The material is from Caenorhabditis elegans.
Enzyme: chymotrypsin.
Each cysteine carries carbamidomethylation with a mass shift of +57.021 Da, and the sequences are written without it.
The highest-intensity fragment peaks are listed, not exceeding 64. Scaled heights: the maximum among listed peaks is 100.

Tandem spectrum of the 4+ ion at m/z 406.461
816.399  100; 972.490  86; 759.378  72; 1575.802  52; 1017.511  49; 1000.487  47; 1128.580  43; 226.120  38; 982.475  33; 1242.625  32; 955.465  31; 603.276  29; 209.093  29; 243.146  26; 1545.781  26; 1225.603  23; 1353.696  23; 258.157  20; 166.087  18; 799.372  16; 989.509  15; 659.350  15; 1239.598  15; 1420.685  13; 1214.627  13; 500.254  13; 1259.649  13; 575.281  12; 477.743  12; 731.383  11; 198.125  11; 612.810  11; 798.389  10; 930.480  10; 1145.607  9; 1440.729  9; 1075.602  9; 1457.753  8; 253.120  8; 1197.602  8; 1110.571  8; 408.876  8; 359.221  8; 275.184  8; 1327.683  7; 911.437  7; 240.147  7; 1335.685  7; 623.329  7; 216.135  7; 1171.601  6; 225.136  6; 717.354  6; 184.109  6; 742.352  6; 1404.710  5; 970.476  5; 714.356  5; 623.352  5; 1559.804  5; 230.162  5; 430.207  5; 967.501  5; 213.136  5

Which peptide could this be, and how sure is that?
1. RTESERGPSKNKSF, 0.99

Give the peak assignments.
816.399 [b(7)] | 972.490 [a(9)] | 759.378 [b(6)] | 1000.487 [b(9)] | 1128.580 [b(10)] | 982.475 [b(9)-H2O] | 1242.625 [b(11)] | 603.276 [b(5)] | 243.146 [int(KN)] | 1225.603 [b(11)-NH3] | 1353.696 [b(12)-NH3] | 258.157 [b(2)] | 166.087 [y(1)] | 799.372 [b(7)-NH3] | 1214.627 [a(11)] | 575.281 [a(5)] | 731.383 [a(6)] | 198.125 [int(SK-H2O)] | 612.810 [b(11)-H2O 2+] | 798.389 [b(7)-H2O] | 1440.729 [b(13)-NH3] | 1457.753 [b(13)] | 253.120 [y(2)] | 1110.571 [b(10)-H2O] | 240.147 [b(2)-H2O] | 216.135 [int(SK)] | 742.352 [b(6)-NH3] | 623.352 [y(5)] | 230.162 [a(2)] | 430.207 [int(SERG)]

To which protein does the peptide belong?
Nop domain-containing protein (nol-58, O45012), residues 395 to 408.